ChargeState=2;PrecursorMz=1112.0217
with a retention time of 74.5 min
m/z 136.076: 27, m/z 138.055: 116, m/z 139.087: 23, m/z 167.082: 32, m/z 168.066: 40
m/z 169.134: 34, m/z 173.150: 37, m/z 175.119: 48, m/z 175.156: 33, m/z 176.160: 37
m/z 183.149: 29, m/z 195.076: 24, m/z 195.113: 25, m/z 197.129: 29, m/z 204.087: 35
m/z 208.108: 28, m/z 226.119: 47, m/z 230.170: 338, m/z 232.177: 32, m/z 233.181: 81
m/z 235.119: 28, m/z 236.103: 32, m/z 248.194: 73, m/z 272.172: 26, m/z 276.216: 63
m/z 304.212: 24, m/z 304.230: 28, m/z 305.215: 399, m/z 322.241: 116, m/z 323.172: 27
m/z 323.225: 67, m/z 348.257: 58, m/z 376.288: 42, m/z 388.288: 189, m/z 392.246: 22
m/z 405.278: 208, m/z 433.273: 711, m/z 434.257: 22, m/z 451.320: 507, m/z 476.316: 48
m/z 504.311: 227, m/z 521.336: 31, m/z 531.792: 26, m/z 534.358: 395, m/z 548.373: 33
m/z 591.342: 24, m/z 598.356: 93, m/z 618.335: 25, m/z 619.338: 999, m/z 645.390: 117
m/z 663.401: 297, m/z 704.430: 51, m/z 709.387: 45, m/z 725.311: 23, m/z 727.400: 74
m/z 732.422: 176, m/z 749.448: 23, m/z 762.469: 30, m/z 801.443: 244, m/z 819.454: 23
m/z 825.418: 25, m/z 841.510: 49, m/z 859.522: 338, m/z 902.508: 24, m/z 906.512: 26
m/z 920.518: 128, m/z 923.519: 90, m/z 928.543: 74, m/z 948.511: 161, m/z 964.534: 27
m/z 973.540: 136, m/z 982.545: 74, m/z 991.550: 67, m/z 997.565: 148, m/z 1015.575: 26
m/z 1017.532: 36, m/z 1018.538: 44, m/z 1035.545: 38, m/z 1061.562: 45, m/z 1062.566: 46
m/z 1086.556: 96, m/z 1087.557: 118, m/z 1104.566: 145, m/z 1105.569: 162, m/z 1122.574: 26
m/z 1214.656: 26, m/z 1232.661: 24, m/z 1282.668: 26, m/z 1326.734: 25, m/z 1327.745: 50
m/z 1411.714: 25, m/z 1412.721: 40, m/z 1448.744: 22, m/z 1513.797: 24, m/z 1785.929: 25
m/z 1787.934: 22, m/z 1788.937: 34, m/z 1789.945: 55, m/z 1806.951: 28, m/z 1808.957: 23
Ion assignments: 305.215 [cleaved tag], 405.278 [a1], 433.273 [b1], 451.320 [y1], 476.316 [a2], 504.311 [b2], 534.358 [y2-CH4SO], 591.342 [a3], 598.356 [y2], 619.338 [b3], 663.401 [y3-CH4SO], 704.430 [a4], 709.387 [y3-H2O], 727.400 [y3], 732.422 [b4], 762.469 [y4-CH4SO], 801.443 [b5-H2O], 819.454 [b5], 859.522 [y5-CH4SO], 923.519 [y5], 948.511 [b6-H2O], 1035.545 [b7-H3PO4]
Putative peptide: [+304.2071]-QADLSFS[+79.9663]S[+79.9663]PVEM[+15.9949]K[+304.2071]
ID confidence: 80%
Next best: [+304.2071]-QADLS[+79.9663]FSS[+79.9663]PVEM[+15.9949]K[+304.2071], 20%
Source protein: Heterogeneous nuclear ribonucleoproteins C1/C2 (Hnrnpc, Q9Z204) | Precursor neutral mass: 2222.029 Da

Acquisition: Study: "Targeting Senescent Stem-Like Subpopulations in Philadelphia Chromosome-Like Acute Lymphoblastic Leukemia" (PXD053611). The material is from Mus musculus. Cleavage enzyme: trypsin. Instrument used: Q Exactive HF. Fragmentation used: HCD.